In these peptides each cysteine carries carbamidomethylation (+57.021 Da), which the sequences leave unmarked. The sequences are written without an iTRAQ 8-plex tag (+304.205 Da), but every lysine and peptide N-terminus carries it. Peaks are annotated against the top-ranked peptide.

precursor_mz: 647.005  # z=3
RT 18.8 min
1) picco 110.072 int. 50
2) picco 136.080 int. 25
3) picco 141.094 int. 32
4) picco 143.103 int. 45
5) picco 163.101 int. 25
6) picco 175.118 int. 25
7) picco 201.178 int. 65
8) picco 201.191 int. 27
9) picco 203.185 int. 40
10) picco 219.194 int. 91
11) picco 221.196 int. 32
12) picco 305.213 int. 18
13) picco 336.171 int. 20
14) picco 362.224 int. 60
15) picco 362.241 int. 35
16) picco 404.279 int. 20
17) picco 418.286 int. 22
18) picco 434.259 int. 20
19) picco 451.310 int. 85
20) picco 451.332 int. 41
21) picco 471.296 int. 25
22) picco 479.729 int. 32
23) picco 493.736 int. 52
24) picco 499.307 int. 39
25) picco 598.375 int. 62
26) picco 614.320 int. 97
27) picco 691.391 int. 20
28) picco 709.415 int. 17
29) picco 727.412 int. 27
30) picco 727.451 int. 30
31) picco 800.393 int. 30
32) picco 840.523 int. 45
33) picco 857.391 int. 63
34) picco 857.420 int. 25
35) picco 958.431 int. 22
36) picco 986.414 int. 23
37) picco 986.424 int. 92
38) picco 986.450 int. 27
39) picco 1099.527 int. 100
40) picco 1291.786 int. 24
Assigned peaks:
451.31  y1 +K
598.38  y2 +F
840.52  y4 +LE
362.24  b1 +G
614.32  b3 +HD
336.17  b4(2+) +G
800.39  b5 +E
857.39  b6 +G
986.45  b7 +E
493.74  b7(2+)
1099.53  b8 +L
709.42  y3-H2O
471.30  a2
110.07  Imm-H
305.21  intact tag
Possible peptides:
* GHDGEGELLEFK, 99%
Mods: only the fixed ones

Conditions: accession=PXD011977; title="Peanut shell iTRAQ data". Sample: Arachis hypogaea. Recorded for this sample: run type: fraction series; material: shell; extract: high-pH reversed-phase peptide fraction; itraq channels: mixed treatment conditions. The proteins were cleaved with trypsin. Data acquired on TripleTOF 5600.